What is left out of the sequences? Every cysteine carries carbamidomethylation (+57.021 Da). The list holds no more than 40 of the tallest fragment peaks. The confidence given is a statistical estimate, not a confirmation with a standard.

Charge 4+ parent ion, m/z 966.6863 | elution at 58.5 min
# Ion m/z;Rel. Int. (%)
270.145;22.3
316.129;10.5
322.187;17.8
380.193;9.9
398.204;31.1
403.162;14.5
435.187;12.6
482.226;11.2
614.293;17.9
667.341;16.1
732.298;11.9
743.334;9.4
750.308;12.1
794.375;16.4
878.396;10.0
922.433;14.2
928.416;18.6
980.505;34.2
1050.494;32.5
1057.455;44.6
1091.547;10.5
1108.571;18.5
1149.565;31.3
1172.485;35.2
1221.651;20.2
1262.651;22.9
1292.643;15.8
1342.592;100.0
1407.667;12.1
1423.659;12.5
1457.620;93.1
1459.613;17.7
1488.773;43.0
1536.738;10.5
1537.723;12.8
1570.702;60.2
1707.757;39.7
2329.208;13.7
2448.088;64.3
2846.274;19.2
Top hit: FATDWEPATPDGKPVMNNNAHIDGLDENAEYEFR, high
Modifications: none; Backbone bonds with an ion: 13 of 33; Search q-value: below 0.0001; Measured neutral mass: 3862.716 Da; Stretches of unproven order: F1-D4, W5-E6, P7-K13, P14-A20, G24-L25, N28-A29, Y31-E32, F33-R34
Assigned peaks: 270.145: int PAT | 316.129: int WE | 322.187: y2 | 398.204: int PDGK | 403.162: int TDW | 435.187: b4 | 482.226: int PATPD | 614.293: y4 | 732.298: b6-18 | 743.334: y5 | 750.308: b6 | 928.416: y7 | 1057.455: y8 | 1172.485: y9 | 1342.592: y11 | 1457.620: y12 | 1570.702: y13 | 1707.757: y14 | 2448.088: y21
Apparently also in the isolation window: AGQVESNHVQVLCNPSASVITHSNLLQGSEGYNLIK [z=4] - 922.433: b9 | 980.505: y9 | 1050.494: b10 | 1149.565: b11 | 1221.651: y11 | 1262.651: b12

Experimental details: Sample origin: Schistosoma mansoni. Conditions of this sample: material: esophageal fragment; time: adult, 45 days after mouse infection. Enzyme used for proteolysis: trypsin.